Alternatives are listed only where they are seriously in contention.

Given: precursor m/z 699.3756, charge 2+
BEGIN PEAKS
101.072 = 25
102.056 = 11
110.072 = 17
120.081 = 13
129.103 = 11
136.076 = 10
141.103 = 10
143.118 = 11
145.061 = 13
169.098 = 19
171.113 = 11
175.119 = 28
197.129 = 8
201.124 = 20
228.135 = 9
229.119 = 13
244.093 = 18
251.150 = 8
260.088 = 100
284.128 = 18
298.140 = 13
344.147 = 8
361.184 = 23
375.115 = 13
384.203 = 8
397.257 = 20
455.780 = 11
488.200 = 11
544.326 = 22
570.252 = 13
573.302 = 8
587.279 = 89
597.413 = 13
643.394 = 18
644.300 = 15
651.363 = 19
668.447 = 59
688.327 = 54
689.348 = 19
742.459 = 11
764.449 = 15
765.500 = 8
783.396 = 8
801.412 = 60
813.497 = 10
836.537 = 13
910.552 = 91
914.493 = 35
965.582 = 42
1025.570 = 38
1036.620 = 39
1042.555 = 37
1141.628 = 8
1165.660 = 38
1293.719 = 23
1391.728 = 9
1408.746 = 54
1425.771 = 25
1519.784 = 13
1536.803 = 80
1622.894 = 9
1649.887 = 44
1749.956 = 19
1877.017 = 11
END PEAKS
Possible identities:
1) SGDIDPAVVFHLK, 99%
Elemental formula: C64H100N16O19
Precursor error: +1.1 ppm
Cleavages seen: 8 of 12
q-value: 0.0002
Organism: Streptomyces rimosus
Stretches of unproven order: S1-G2, I4-D5, H11-K13
Assigned peaks:
- imm(H), 110.072
- imm(F), 120.081
- y1-18, 129.103
- b2, 145.061
- b3, 260.088
- int(DID), 344.147
- int(VFH), 384.203
- y3, 397.257
- y8^2+, 455.780
- b5, 488.200
- y4, 544.326
- y5, 643.394
- int(PAVVFH), 651.363
- y6, 742.459
- y7, 813.497
- y8, 910.552

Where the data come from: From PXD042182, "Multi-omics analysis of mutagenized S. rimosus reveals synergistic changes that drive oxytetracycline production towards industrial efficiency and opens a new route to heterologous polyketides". Species of origin: Streptomyces rimosus subsp. rimosus. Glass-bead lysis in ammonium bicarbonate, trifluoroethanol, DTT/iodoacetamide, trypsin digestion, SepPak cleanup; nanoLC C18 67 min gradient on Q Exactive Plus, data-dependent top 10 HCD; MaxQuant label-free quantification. Sample conditions: material: cells. Digestion was done with trypsin. Fragment m/z values are singly charged equivalents where a charge could be assigned, and as recorded otherwise.